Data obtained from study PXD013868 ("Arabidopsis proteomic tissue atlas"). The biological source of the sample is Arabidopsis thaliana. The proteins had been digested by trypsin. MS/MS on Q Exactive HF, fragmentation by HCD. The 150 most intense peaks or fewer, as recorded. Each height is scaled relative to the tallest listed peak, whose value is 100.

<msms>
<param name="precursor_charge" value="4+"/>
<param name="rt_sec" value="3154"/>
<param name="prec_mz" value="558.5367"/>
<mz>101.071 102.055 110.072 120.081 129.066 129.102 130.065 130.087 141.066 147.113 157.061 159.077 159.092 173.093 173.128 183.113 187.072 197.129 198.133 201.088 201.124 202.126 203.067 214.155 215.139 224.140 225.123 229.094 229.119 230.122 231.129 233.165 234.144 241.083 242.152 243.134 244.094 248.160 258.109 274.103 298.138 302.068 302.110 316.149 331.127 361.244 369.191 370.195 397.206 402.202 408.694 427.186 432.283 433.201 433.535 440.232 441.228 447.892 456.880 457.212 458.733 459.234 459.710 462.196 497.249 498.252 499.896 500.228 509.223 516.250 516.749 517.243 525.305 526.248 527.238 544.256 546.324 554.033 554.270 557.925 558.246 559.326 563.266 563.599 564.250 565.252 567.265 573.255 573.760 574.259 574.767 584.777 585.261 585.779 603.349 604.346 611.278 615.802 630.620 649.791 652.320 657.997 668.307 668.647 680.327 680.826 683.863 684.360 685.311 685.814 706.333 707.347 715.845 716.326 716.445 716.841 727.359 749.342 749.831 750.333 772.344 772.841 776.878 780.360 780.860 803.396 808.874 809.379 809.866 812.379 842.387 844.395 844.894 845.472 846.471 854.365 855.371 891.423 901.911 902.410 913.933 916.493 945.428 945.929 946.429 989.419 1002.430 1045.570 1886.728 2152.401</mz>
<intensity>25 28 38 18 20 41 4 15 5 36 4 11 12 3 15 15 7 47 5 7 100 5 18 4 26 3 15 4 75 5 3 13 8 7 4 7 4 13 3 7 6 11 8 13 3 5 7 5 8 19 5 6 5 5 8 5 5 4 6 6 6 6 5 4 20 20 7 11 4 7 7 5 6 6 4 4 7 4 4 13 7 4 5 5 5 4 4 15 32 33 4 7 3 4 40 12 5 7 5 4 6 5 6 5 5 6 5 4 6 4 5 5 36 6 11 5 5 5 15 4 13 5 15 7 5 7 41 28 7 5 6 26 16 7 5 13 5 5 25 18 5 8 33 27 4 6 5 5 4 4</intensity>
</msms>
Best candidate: QLEENNHALHEAELGNATLK
Probability: 90%
Formula: C94H151N29O34 | Theoretical neutral mass: 2230.0978 Da | Matched intensity: 24% | Precursor neutral mass: 2230.118 Da
Peaks accounted for:
m/z 101.071: a1
m/z 102.055: immonium E
m/z 110.072: immonium H
m/z 129.102: y1-H2O
m/z 130.087: y1-NH3
m/z 147.113: y1
m/z 214.155: a2
m/z 224.140: b2-H2O
m/z 225.123: b2-NH3
m/z 242.152: b2
m/z 361.244: y3
m/z 432.283: y4
m/z 433.201: b7++
m/z 459.710: b8-H2O++
m/z 500.228: b4
m/z 516.250: b9-H2O++
m/z 516.749: b9-NH3++
m/z 546.324: y5
m/z 554.033: parent-H2O++++
m/z 554.270: parent-NH3++++
m/z 584.777: b10-H2O++
m/z 585.261: b10-NH3++
m/z 603.349: y6
m/z 649.791: b11-NH3++
m/z 683.863: y13++
m/z 684.360: y13++ isotope
m/z 685.311: b12-NH3++
m/z 685.814: b12-NH3++ isotope
m/z 749.342: b13-H2O++
m/z 749.831: b13-NH3++
m/z 750.333: b13-NH3++ isotope
m/z 845.472: y8
m/z 846.471: y8 isotope
m/z 891.423: b16-H2O++
m/z 916.493: y9
m/z 1045.570: y10
Another precursor seems to contribute: VELSDAGEAEKLM(ox)DSDKYSK, charge 4, m/z 558.51; its peaks: b2 229.119, y2 234.144, y3 397.206, y4 525.305, y6 727.359, y7 842.387, y8 989.419